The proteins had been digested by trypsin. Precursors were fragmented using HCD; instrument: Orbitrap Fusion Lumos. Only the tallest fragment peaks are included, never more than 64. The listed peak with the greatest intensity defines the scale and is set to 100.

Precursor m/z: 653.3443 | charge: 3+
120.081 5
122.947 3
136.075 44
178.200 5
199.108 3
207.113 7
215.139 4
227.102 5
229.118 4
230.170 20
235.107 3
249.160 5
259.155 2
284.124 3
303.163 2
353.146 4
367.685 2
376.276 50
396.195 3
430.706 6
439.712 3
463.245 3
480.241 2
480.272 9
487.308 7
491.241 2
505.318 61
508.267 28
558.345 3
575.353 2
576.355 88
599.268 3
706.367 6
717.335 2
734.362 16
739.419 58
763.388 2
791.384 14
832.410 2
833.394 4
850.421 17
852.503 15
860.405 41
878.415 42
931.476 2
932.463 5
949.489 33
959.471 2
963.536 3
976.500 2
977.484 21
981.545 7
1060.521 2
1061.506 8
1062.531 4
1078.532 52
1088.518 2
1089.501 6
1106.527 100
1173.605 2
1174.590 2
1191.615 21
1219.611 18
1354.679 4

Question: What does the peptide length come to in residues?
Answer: Residue count: 15.

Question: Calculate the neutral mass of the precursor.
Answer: (m/z − 1.00728) × 3 = 1957.011 Da.

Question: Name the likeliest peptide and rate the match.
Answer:
#1 RFGFPEGSVELYAEK(+229.16) (99%)

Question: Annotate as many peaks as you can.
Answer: y1 +K(+229.16) = 376.276; y2 +E = 505.318; y3 +A = 576.355; y4 +Y = 739.419; y5 +L = 852.503; y6 +E = 981.545; b4 = 508.267; b5^2 +P = 303.163; b6 +E = 734.362; b6^2 = 367.685; b7 +G = 791.384; b7^2 = 396.195; b8 +S = 878.415; b8^2 = 439.712; b9 +V = 977.484; b10 +E = 1106.527; b11 +L = 1219.611; y2-H2O = 487.308; y3-H2O = 558.345; y6-H2O = 963.536; b4-NH3 = 491.241; b6-NH3 = 717.335; b8-H2O = 860.405; b8-H2O^2 = 430.706; b9-H2O = 959.471; b9-H2O^2 = 480.241; b10-H2O = 1088.518; b10-NH3 = 1089.501; a4 = 480.272; a6 = 706.367; a7 = 763.388; a8 = 850.421; a9 = 949.489; a10 = 1078.532; a11 = 1191.615; int(PE-CO) = 199.108; int(YA-CO) = 207.113; int(PE) = 227.102; int(VE) = 229.118; int(YA) = 235.107; int(PEG) = 284.124; int(PEGSVE) = 599.268; F immonium = 120.081; Y immonium = 136.075; tag ion = 230.170

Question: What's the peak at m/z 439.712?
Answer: For m/z 439.712, the assignment is b8^2: the first 8 residues (RFGFPEGS), charge 2+.

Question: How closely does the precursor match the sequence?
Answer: From the calculated m/z, 653.3455, an error of -1.9 ppm follows.

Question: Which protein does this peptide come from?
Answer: Small ribosomal subunit protein uS3 (Rps3, P62908), residues 76 to 90.

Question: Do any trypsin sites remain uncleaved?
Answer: 1 missed, following R1.